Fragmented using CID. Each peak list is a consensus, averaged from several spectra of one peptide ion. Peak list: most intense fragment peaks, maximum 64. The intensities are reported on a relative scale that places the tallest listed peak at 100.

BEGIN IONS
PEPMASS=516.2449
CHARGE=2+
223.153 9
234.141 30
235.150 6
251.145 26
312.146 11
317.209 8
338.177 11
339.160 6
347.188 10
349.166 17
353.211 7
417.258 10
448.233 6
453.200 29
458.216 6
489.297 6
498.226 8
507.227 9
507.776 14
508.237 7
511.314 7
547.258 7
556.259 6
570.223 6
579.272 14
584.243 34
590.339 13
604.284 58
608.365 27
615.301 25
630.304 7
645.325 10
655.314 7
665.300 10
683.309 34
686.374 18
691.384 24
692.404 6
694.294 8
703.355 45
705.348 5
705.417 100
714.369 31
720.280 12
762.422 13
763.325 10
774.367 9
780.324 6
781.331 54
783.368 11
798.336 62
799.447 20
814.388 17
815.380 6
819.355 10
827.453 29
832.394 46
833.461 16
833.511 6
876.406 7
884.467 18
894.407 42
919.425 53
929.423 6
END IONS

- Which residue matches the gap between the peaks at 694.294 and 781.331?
  gap=87.037; residue=serine (S); residue mass=87.032

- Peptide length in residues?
  It contains 9 residues.

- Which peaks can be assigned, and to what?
  y2 +SK (234.141), y3 +N[+0.9840] (349.166), y4 +V (448.233), y5 +M (579.272), y6 +D (694.294), y7 +S (781.331), y8 +L (894.407), b2 +HL (251.145), b3 +S (338.177), b4 +D (453.200), b5 +M (584.243), b6 +V (683.309), b7 +N[+0.9840] (798.336), y7-18 (763.325), y8-18 (876.406), b6-18 (665.300), b7-18 (780.324), a2 (223.153), a6 (655.314), prec-18^2 (507.227)

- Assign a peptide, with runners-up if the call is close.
  1) HLSDMVN[+0.9840]SK: 99%

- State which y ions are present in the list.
  y2, y3, y4, y5, y6, y7 and y8.